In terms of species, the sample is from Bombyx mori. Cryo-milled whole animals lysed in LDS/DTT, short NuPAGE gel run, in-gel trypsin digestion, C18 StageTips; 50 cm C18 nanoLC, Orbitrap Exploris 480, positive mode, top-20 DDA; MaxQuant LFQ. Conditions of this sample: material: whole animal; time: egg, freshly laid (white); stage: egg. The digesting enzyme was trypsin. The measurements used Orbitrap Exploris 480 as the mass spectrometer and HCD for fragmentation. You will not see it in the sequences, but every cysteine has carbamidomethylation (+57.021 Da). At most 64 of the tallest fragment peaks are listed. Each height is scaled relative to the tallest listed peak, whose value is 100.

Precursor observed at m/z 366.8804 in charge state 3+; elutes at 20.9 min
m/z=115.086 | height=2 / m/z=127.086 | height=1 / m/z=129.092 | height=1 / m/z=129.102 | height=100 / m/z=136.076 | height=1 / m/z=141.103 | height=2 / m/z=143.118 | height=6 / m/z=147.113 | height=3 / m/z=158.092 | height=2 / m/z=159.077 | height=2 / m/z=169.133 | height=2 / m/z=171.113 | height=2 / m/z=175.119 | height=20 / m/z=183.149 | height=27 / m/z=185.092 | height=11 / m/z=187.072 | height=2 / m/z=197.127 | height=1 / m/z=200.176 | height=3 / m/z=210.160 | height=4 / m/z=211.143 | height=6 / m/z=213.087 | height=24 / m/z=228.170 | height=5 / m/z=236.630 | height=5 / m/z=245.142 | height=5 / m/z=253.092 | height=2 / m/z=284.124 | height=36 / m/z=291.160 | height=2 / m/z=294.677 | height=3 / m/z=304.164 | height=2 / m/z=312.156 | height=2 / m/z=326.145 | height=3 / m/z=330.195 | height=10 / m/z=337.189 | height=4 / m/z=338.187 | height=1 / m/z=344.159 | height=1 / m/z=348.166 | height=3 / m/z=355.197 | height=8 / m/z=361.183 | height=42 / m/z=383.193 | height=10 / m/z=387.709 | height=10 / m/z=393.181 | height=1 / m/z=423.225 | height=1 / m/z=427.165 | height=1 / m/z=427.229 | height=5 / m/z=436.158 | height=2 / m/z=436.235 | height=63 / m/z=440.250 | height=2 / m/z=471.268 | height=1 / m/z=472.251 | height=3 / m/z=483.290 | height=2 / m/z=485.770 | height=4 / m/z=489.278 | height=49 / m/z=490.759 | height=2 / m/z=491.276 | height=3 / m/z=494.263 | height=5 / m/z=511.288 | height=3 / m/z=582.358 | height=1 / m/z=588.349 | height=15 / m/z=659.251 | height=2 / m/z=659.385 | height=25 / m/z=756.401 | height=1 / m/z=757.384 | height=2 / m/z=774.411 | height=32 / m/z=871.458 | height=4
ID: KVPDAVKGER
Certainty: secure, 99%
PTMs: none
Intensity explained: 72%
Bond coverage: 9 of 9
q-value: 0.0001
Neutral mass: 1097.619 Da
Stretches of unproven order: none
Peak identities:
143.118  int AV-CO
158.092  y(1)-NH3
159.077  int DA-CO
169.133  int VP-CO
171.113  int AV
175.119  y(1)
185.092  int PD-CO
187.072  int DA
197.127  int VP
200.176  a(2)
210.160  b(2)-H2O
211.143  b(2)-NH3
213.087  int PD
228.170  b(2)
236.630  y(4)-NH3++
245.142  y(4)++
284.124  int PDA
291.160  y(8)+++
294.677  y(5)++
304.164  y(2)
312.156  int VPD
330.195  y(6)++
344.159  y(3)-NH3
361.183  y(3)
383.193  int VPDA
387.709  y(7)++
423.225  b(4)-NH3
427.229  y(8)-H2O++
436.235  y(8)++
440.250  b(4)
471.268  y(4)-H2O
472.251  y(4)-NH3
483.290  a(5)
485.770  y(9)++
489.278  y(4)
494.263  b(5)-NH3
511.288  b(5)
588.349  y(5)
659.385  y(6)
756.401  y(7)-H2O
757.384  y(7)-NH3
774.411  y(7)
871.458  y(8)